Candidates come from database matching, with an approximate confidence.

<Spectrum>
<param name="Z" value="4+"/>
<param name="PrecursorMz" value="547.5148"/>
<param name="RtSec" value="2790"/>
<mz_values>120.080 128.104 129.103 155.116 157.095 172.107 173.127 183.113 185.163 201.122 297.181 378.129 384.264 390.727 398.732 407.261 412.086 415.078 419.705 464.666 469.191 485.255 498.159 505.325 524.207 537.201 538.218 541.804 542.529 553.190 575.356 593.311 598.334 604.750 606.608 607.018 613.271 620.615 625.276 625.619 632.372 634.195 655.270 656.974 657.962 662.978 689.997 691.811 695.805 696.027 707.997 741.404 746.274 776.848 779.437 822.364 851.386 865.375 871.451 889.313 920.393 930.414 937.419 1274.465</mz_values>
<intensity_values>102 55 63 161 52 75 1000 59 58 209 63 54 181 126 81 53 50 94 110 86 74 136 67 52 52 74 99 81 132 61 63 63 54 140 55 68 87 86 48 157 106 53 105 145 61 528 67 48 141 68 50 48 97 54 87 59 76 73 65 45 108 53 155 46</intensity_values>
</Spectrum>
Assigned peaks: {"173.127": "a2", "662.978": "y18+++", "201.122": "b2", "937.419": "y17++", "695.805": "b13-H2O++", "632.372": "y6", "655.270": "b12++", "120.080": "imm F", "538.218": "b10++", "779.437": "y7", "851.386": "y15++", "129.103": "y1-H2O", "575.356": "y5", "183.113": "b2-H2O", "407.261": "y3", "625.276": "y17+++"}
Peptide: TVIGDHGDELFSVFGAPFLK, carrying a calcium ion in place of two protons (+37.947 Da) at an undetermined site
Confidence in the match: 40%
Measured neutral mass: 2186.030 Da

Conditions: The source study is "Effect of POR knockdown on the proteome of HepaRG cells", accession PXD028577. Sampled organism(s): Homo sapiens. Sample details: strain: HepaRG; material: differentiated HepaRG cells. The digesting enzyme was trypsin. Instrument used: 6550 iFunnel Q-TOF LC/MS.